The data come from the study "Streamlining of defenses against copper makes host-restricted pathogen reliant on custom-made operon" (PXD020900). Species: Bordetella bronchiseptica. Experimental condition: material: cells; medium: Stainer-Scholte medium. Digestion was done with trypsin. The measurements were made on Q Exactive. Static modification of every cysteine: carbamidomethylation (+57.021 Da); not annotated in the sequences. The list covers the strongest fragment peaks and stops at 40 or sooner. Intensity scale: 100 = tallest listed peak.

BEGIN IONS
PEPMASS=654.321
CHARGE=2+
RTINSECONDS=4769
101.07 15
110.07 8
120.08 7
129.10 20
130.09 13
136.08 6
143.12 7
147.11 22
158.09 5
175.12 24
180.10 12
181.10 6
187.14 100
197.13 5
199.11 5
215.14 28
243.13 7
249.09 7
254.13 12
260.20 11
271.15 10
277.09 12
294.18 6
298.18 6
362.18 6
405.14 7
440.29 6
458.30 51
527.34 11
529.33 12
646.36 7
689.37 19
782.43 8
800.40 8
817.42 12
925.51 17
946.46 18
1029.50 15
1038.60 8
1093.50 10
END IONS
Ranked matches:
#1 TLM(ox)EQCAPTIK, probability 0.99
PTMs: oxidation on M3 | Elemental formula: C54H94N14O19S2 | Monoisotopic mass: 1306.6261 Da | Bonds covered: 8 of 10 | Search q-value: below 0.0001 | From protein: Succinate-semialdehyde dehydrogenase [NAD(P)+] (L490_1587, A0ABR4RCX0) | Residues: 245-255
Peak assignments: {"y1": 147.11, "y2": 260.20, "y4": 458.30, "y5": 529.33, "y6": 689.37, "y7": 817.42, "y8": 946.46, "y9": 1093.50, "b2": 215.14, "b3": 362.18, "y1-18": 129.10, "y1-17": 130.09, "y4-18": 440.29, "y7-17": 800.40, "y9-64": 1029.50, "b2-18": 197.13, "b3-64": 298.18, "a2": 187.14, "internal-PT-18": 181.10, "internal-PT": 199.11, "internal-M(ox)E-28": 249.09, "internal-M(ox)E": 277.09, "internal-M(ox)EQ": 405.14, "immonium Q": 101.07}